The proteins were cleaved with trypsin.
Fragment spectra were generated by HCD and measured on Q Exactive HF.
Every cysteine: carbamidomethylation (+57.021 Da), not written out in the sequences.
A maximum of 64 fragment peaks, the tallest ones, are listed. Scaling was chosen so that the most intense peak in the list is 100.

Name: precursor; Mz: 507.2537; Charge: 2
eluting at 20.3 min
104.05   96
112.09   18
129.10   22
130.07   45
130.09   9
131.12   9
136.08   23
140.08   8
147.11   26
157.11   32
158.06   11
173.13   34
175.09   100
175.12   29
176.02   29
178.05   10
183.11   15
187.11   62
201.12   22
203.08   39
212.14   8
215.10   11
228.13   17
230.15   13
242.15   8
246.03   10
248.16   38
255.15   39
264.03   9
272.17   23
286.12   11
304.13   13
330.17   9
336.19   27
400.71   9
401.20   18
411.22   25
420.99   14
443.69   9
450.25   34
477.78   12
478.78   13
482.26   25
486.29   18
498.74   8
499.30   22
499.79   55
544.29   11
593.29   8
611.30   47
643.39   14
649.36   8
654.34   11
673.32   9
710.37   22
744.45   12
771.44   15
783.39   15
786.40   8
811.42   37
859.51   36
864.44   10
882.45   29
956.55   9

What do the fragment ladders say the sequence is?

With m/z 507.2537 and charge 2+, the precursor has a neutral mass of 1012.493 Da.

The y series goes from the C-terminus, and its starting value is water plus a proton (19.018):
y1 147.11: +128.09 = K
y2 248.16: +101.05 = T
y3 411.22: +163.06 = Y
y4 482.26: +71.04 = A
y5 611.30: +129.04 = E
y6 710.37: +99.07 = V
y7 811.42: +101.05 = T
y8 882.45: +71.03 = A
Delta mass, final y ion to intact peptide (MH+): 131.05 = M

Series: b; read from: N-terminus; start: a proton (1.007):
b2 203.08: +202.07 = a mass that would fit A + M, or D + S
b3 304.13: +101.05 = T

The matched peptide is MATVEAYTK, calculated mass 1012.490 Da.

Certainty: 99%
Peak annotations:
104.05  Imm-M
129.10  y1-18
130.09  y1-17
136.08  Imm-Y
147.11  y1
173.13  internal TV-28
175.09  a2
183.11  internal TV-18
201.12  internal TV
203.08  b2
230.15  y2-18
248.16  y2
286.12  b3-18
304.13  b3
330.17  internal TVE
401.20  internal ATVE
411.22  y3
482.26  y4
498.74  precursor-17^2+
593.29  y5-18
611.30  y5
710.37  y6
811.42  y7
864.44  y8-18
882.45  y8